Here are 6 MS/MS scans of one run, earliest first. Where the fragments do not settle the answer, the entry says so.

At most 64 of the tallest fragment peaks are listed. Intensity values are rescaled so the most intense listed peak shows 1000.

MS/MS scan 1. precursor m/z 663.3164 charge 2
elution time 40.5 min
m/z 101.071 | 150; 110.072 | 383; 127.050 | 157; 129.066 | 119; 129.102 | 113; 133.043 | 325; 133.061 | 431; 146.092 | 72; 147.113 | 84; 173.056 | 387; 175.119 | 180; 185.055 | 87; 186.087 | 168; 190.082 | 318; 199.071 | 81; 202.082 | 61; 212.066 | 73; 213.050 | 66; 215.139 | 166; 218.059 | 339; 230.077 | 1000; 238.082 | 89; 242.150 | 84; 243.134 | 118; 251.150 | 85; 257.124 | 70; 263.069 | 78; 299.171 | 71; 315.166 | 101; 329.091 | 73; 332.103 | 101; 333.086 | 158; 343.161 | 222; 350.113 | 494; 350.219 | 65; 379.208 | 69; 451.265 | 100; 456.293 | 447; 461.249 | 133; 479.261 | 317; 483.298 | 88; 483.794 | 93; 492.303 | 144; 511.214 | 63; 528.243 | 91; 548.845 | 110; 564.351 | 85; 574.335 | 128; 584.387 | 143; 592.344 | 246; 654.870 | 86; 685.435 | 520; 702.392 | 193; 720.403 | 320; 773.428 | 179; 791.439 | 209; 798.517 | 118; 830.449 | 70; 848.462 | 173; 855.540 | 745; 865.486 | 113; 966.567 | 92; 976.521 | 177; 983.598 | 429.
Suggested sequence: no reliable match

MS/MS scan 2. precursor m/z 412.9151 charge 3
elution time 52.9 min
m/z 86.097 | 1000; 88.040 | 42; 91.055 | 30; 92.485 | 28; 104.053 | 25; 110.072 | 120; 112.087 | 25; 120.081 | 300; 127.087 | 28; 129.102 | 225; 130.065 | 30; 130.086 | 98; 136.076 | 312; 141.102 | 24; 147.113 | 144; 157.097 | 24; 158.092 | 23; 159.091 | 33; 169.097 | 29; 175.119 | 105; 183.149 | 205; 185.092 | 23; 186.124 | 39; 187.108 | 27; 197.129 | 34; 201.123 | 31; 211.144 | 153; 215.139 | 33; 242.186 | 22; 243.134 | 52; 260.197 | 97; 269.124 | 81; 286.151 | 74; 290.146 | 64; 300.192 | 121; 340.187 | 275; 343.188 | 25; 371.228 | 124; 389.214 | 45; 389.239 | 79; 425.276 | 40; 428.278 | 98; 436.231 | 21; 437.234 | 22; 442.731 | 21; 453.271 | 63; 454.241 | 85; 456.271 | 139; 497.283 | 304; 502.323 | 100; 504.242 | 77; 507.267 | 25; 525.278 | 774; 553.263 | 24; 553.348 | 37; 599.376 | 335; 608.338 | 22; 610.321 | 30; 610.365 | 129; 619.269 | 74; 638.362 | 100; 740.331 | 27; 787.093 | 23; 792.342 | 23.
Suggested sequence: unassigned

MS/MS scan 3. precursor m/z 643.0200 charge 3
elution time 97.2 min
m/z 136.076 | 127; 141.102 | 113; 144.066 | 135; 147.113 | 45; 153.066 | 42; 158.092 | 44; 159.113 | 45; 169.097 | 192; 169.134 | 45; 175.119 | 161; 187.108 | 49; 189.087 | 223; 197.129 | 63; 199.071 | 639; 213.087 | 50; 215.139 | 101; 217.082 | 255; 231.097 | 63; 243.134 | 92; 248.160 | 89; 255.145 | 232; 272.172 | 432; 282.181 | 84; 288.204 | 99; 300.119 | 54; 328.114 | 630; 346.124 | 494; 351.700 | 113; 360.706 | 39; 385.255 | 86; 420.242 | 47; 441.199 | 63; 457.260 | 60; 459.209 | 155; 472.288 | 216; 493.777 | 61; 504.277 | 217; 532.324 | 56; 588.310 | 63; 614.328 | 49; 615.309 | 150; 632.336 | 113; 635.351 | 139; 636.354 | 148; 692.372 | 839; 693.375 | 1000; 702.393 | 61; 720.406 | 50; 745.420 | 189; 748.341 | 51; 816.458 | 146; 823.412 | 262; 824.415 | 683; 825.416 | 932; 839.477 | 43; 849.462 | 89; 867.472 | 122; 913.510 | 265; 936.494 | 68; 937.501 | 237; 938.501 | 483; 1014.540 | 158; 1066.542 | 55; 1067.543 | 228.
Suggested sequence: no confident match

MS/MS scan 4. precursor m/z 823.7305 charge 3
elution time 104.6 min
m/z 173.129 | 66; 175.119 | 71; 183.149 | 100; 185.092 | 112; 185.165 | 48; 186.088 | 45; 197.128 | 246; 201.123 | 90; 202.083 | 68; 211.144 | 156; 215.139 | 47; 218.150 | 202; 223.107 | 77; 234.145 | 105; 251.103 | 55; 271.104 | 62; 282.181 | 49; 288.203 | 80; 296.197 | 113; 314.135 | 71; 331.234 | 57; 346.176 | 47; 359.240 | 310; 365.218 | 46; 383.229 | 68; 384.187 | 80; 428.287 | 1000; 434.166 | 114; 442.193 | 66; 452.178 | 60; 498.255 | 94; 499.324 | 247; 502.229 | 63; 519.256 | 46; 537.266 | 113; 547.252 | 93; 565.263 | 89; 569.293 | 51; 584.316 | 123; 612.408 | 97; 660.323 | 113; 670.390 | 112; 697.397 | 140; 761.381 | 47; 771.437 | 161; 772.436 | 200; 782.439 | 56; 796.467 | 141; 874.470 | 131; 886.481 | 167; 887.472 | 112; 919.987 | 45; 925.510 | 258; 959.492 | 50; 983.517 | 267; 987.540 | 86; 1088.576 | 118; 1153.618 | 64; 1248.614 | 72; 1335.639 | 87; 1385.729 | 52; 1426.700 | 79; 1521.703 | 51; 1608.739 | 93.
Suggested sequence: none found

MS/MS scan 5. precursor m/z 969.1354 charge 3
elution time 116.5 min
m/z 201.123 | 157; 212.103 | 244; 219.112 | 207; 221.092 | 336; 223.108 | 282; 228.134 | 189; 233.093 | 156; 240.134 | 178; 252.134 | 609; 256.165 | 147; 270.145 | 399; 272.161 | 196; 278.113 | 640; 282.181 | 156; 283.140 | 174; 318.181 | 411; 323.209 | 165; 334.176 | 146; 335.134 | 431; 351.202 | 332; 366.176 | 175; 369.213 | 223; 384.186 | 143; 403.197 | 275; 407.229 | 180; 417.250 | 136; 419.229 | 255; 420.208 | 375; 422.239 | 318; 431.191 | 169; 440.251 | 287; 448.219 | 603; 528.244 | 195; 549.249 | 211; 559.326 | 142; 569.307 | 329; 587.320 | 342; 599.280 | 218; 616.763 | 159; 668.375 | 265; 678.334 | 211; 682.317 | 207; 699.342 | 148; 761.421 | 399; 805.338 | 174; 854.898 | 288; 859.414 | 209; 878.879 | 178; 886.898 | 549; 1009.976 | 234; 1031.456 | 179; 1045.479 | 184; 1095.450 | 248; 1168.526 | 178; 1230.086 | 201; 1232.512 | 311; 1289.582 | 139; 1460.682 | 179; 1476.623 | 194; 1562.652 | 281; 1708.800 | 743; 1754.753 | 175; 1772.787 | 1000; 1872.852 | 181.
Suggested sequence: unassigned

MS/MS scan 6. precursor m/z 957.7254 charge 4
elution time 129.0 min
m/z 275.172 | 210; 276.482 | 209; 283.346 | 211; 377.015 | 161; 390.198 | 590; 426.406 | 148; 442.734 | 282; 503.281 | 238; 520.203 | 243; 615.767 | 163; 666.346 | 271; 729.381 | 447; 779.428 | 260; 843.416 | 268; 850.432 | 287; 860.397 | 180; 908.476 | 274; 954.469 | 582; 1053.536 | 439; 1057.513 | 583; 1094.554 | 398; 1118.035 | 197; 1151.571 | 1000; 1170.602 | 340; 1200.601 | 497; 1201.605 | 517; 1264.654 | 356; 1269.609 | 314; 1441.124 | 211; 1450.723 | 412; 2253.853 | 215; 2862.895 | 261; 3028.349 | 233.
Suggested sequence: unidentified

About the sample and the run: Sample species: Dicentrarchus labrax. The protein sample was treated with trypsin for digestion. Tandem mass spectra were obtained on Q Exactive.